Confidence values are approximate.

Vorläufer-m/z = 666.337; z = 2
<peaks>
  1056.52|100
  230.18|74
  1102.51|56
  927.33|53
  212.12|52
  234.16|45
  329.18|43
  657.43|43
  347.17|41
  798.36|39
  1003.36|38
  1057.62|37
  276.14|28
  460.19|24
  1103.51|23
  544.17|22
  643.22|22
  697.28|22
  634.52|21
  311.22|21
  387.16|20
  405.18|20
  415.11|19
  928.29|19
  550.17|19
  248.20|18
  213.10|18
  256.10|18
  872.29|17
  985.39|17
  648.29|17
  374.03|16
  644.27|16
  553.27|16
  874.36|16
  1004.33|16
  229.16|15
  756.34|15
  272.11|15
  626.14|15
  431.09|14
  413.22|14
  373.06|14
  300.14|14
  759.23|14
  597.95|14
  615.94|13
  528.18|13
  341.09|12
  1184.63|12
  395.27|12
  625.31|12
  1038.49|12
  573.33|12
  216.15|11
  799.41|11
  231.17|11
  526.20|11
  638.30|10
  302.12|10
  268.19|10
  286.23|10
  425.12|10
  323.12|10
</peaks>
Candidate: M[Oxidation]KEETFYLVR (very strong, 99%)
PTMs: oxidation on M1 | Theoretical neutral mass: 1330.6591 Da | Intensity explained: 31% | Bonds covered: 6 of 9 | Species: Bacillus subtilis | Order not shown by the fragments: Y7-R10
Annotation:
a2	248.20
y2-H2O	256.10
b2	276.14
y3 or b3-H2O	387.16
b3	405.18
y4	550.17
parent-H2O++	657.43
y5	697.28
y6	798.36
y6 iso1	799.41
y7	927.33
y8	1056.52
y8 iso1	1057.62
y9	1184.63

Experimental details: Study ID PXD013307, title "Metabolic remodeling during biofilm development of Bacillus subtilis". Sampled organism(s): Bacillus subtilis subsp. subtilis NCIB 3610 = ATCC 6051 = DSM 10. Experimental condition: strain: NCIB 3610; material: pellicle biofilm cells; time: 32 h. Protease for the digest: trypsin. The fragments were produced by HCD. The fragment scans are low resolution (about ±0.5 m/z).